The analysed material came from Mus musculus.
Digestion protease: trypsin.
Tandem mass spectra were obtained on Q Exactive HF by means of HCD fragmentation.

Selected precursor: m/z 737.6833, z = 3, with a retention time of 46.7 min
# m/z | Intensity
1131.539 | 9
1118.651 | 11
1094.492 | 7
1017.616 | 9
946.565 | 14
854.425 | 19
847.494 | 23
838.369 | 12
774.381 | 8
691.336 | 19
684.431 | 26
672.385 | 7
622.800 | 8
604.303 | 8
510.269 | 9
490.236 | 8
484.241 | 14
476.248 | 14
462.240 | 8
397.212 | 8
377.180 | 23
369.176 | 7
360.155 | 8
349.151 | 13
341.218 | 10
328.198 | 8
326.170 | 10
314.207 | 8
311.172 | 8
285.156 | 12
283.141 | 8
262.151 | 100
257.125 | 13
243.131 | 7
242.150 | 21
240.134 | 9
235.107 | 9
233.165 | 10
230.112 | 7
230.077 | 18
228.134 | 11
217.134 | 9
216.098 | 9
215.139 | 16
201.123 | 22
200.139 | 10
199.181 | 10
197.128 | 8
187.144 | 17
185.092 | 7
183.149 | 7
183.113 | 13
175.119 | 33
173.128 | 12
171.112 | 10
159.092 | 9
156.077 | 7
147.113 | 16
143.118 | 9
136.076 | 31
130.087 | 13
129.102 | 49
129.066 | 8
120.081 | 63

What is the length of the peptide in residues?
Residues: 21.

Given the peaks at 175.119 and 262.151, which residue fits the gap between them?
Subtraction gives 87.032, which matches the residue mass of serine (S) (87.032).

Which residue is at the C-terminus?
Arginine (R)

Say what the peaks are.
262.151  y2
120.081  Imm-F
175.119  y1
377.180  y3
691.336  y6
230.077  b3
476.248  y4
257.125  GAQ internal
285.156  GNI internal
838.369  y7
341.218  NII internal
1131.539  y11-CH4SO
490.236  b5
604.303  y5
360.155  y3-NH3
230.112  y4-NH3 2+
1094.492  y10

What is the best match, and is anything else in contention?
GGDFLEGNIITGAQM(+15.99)SQVN(+0.98)SR 0.99

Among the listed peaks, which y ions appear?
y1, y2, y3, y4, y5, y6, y7 and y10.